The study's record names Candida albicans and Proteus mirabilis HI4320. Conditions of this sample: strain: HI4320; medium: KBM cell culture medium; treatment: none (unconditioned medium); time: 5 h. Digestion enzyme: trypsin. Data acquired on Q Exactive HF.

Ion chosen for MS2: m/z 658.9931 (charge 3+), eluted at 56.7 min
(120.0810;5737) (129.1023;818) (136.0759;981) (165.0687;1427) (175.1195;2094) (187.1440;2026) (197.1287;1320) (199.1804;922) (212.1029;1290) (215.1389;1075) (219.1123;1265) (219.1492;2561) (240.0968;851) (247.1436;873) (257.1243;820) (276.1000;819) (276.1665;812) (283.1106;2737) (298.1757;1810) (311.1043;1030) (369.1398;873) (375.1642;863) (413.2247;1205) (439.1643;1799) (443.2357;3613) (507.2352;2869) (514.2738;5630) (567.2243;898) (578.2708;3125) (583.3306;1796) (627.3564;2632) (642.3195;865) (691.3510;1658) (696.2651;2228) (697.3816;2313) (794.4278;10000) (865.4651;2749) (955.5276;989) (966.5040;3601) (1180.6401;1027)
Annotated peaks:
mz,ion
175.1195,y1
276.1665,y2
413.2247,y3
583.3306,y5
697.3816,y6
794.4278,y7
865.4651,y8
966.5040,y9
1180.6401,y11
311.1043,b2
439.1643,b3
567.2243,b4
696.2651,b5
375.1642,b3-64
283.1106,a2
187.1440,internal-TI-28
197.1287,internal-TI-18
212.1029,internal-PN
215.1389,internal-TI
257.1243,internal-QQ
136.0759,Y immonium
What it could be:
- M(+15.99)YQQEVTITAPNGLHTR | 0.99
Modified residues: oxidation on M1; Chemical formula: C84H135N25O28S; Calculated monoisotopic mass: 1973.9629 Da; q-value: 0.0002; Source protein: Phosphocarrier protein HPr (hpr, B4EZR6); Protein positions: 1-17; Residues whose order the peaks leave open: M1-Y2, T7-I8, G13-L14